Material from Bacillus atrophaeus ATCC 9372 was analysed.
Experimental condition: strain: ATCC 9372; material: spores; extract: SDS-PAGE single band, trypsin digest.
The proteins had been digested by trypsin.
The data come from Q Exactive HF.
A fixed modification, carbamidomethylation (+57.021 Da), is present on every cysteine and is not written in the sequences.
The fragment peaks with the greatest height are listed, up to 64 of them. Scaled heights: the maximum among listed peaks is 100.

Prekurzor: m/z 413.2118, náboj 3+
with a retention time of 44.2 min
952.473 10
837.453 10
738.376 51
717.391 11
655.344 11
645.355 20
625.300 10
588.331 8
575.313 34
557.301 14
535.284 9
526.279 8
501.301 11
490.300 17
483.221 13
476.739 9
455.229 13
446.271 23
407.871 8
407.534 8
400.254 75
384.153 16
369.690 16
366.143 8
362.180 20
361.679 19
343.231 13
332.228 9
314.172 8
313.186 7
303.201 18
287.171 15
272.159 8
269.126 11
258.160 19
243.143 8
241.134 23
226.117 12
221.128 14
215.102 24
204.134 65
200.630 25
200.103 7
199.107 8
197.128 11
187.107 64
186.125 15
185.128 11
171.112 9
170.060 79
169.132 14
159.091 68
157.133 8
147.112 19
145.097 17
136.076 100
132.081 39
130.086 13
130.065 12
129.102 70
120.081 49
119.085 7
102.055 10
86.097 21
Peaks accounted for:
147.112	y1
204.134	y2
332.228	y3
446.271	y4
575.313	y5
738.376	y6
369.690	y6^2
952.473	y8
476.739	y8^2
526.279	y9^2
129.102	y1-H2O
130.086	y1-NH3
186.125	y2-H2O
187.107	y2-NH3
557.301	y5-H2O
258.160	a2
407.534	precursor-NH3^3
314.172	int VDV
102.055	imm E
136.076	imm Y
159.091	imm W
407.871	precursor-NH3^3+i
Likeliest peptide: WVDVYENKGK
Confidence: very high, 99%
Elemental formula: C57H84N14O17; Monoisotopic mass: 1236.6139 Da; Bond coverage: 8 of 9; Source protein: Oligopeptidase F (BATR1942_03410, A0ABM5LV82); Location: 415-424; Protein's organism: Bacillus atrophaeus; Observed mass: 1236.614 Da; Order not fixed by the main ion series: D3-V4